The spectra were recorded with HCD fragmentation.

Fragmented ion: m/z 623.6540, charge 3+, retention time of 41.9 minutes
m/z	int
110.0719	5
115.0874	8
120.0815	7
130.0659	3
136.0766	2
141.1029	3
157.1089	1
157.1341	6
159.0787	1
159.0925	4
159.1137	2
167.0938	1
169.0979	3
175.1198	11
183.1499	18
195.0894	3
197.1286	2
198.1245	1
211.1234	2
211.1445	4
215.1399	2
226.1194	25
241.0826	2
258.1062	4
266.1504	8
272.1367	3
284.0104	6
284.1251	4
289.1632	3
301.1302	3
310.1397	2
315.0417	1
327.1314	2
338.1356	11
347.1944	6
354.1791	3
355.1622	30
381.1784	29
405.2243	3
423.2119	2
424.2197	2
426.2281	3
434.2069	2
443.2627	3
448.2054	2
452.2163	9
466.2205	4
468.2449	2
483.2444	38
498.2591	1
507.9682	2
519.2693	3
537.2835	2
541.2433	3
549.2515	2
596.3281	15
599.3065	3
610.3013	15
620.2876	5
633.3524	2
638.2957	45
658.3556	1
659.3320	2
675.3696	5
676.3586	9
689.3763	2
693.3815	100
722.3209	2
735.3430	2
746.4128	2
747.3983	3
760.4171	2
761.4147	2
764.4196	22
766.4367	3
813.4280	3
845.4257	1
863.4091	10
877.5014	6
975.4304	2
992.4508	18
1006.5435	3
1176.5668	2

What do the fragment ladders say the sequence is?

Precursor neutral mass is 1867.940 Da (m/z 623.6540, charge state 3+).

Start at 19.018 (water plus a proton) and follow the y series from the C-terminus:
y1 175.1198: +156.1020 = R
y2 289.1632: +114.0434 = N
y4 483.2444: +194.0812 = a gap that could be G + H
y5 596.3281: +113.0837 = L/I
y6 693.3815: +97.0534 = P
y7 764.4196: +71.0381 = A
y8 877.5014: +113.0818 = L/I
y9 1006.5435: +129.0421 = E
From the last y ion to the intact peptide (MH+): 862.40 = a stretch of undetermined residues

b ladder from the N-terminus, baseline proton = 1.007:
b 266.1504: +265.1431 = a gap that could be H + K
b 381.1784: +115.0280 = D
b 452.2163: +71.0379 = A
b 638.2957: +186.0794 = W
b 735.3430: +97.0473 = P
b 863.4091: +128.0661 = Q
b 992.4508: +129.0417 = E
b 1176.5668: +184.1160 = a gap that could be A + L/I

Result: <265.1431>DAWPQELAPL<194.0812>NR, incomplete where a mass is shown. Mass does not tell L from I, so L stands for either.

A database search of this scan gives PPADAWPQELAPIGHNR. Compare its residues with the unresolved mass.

The gap of 265.1431 is PPA, calculated 265.143.
The gap of 194.0812 is GH, calculated 194.080.
Calculated mass 1867.933 Da; observed 1867.940 Da.

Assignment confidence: 99%
Peaks accounted for:
y6 693.3815
b6 638.2957
y4 483.2444
internal-PQE 355.1622
b4 381.1784
internal-PQ 226.1194
y7 764.4196
internal-PI-CO 183.1499
b9 992.4508
y5 596.3281
a6 610.3013
y1 175.1198
b8 863.4091
y6-NH3 676.3586
b5 452.2163
b3 266.1504
y6++ 347.1944
y8 877.5014
H immonium 110.0719
b6-H2O 620.2876
W immonium 159.0925
internal-PI 211.1445
y4-NH3 466.2205
internal-PAD 284.1251
y2 289.1632
internal-GH 195.0894
y9 1006.5435
internal-WPQE 541.2433
y2-NH3 272.1367
internal-PA 169.0979
internal-PIGH 405.2243
internal-PIGHN 519.2693
internal-PA-CO 141.1029
y7-NH3 747.3983
a5 424.2197
internal-PQEL 468.2449
b9-NH3 975.4304
b7 735.3430
b5-H2O 434.2069
b11 1176.5668
internal-PQ-CO 198.1245
y1-H2O 157.1089
internal-GH-CO 167.0938